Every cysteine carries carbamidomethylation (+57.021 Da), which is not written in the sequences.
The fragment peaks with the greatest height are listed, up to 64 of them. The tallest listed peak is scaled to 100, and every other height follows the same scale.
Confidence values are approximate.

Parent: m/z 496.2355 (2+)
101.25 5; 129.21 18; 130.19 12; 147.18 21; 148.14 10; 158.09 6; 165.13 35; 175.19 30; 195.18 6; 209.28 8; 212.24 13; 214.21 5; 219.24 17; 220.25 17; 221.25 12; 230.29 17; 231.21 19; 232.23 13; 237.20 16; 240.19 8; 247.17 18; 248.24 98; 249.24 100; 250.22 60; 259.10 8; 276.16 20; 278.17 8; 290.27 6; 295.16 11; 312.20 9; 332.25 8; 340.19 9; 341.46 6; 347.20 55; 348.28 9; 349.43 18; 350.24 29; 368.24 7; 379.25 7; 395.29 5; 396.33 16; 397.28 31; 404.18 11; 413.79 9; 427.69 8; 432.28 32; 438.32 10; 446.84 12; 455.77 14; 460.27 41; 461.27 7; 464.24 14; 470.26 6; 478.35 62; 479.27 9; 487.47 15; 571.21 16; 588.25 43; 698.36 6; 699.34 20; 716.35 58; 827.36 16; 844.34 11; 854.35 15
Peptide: M[Oxidation]QQQLGDR - 0.99
Mass error: +1.2 ppm; Share of listed intensity explained: 34%; Backbone bonds with an ion: 7 of 7; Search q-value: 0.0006; Precursor neutral mass: 990.456 Da
Annotated peaks: 158.09 y1-NH3 | 175.19 y1 | 248.24 a2 | 259.10 b2-NH3 | 276.16 b2 | 290.27 y2 | 347.20 y3 | 404.18 b3 | 460.27 y4 | 461.27 y4 M+1 | 487.47 prec-H2O^2+ | 588.25 y5 | 698.36 y6-H2O | 699.34 y6-NH3 | 716.35 y6 | 844.34 y7

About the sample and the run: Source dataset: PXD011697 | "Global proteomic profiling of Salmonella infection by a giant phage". The sample material stems from Salmonella phage SPN3US. Sample conditions: material: cells; medium: M9CA medium with glucose. Enzyme: trypsin. Measurements were performed with Orbitrap Fusion Lumos as the instrument. Low-resolution MS/MS; allow 0.5 m/z on fragment masses.